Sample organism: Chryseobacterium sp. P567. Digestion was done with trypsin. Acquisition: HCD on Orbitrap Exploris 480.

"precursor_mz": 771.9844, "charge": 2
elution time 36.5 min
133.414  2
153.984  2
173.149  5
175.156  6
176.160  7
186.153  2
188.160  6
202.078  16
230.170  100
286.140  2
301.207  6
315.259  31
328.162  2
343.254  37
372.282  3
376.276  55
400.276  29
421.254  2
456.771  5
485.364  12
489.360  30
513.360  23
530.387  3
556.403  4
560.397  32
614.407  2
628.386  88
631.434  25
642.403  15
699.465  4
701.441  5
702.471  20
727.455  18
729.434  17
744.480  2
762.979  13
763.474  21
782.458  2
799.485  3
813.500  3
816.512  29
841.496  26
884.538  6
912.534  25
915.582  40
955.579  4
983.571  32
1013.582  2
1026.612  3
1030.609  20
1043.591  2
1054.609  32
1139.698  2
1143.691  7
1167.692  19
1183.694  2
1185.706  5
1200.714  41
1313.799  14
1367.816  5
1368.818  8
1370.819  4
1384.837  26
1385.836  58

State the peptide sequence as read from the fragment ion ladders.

Charge 2+ and m/z 771.9844 put the neutral mass of the precursor at 1541.954 Da.

y ions read from the C-terminal end; the starting point is water plus a proton (19.018):
y1 376.276: +357.258 = K(+229.16)
y2 489.360: +113.084 = L/I
y3 560.397: +71.037 = A
y4 631.434: +71.037 = A
y5 702.471: +71.037 = A
y6 816.512: +114.041 = N
y7 915.582: +99.070 = V
y8 1030.609: +115.027 = D
y9 1143.691: +113.082 = L/I
y10 1200.714: +57.023 = G
MH+ minus the last y ion: 342.25 = L/I with the terminal +229.16

The b-ion series, read from the N-terminus, with a start of 1.007 (one proton):
b1 343.254: +342.247 = L/I with the terminal +229.16
b2 400.276: +57.022 = G
b3 513.360: +113.084 = L/I
b4 628.386: +115.026 = D
b5 727.455: +99.069 = V
b6 841.496: +114.041 = N
b7 912.534: +71.038 = A
b8 983.571: +71.037 = A
b9 1054.609: +71.038 = A
b10 1167.692: +113.083 = L/I
From: last b ion; to: whole peptide (MH+ - H2O); difference: 357.26 = K(+229.16)

(+229.16)-IGLDVNAAALK(+229.16) matches; calculated mass 1541.955 Da. Note that the steps do not separate L from I.

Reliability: high, 99%
Matched peaks: 230.170 = cleaved tag | 286.140 = GLD internal | 315.259 = a(1) | 328.162 = NAAA internal | 343.254 = b(1) | 372.282 = a(2) | 376.276 = y(1) | 400.276 = b(2) | 485.364 = a(3) | 489.360 = y(2) | 513.360 = b(3) | 560.397 = y(3) | 614.407 = y(4)-NH3 | 628.386 = b(4) | 631.434 = y(4) | 702.471 = y(5) | 727.455 = b(5) | 762.979 = parent-H2O++ | 763.474 = parent-NH3++ | 799.485 = y(6)-NH3 | 813.500 = a(6) | 816.512 = y(6) | 841.496 = b(6) | 884.538 = a(7) | 912.534 = b(7) | 915.582 = y(7) | 955.579 = a(8) | 983.571 = b(8) | 1013.582 = y(8)-NH3 | 1026.612 = a(9) | 1030.609 = y(8) | 1054.609 = b(9) | 1139.698 = a(10) | 1143.691 = y(9) | 1167.692 = b(10) | 1183.694 = y(10)-NH3 | 1200.714 = y(10)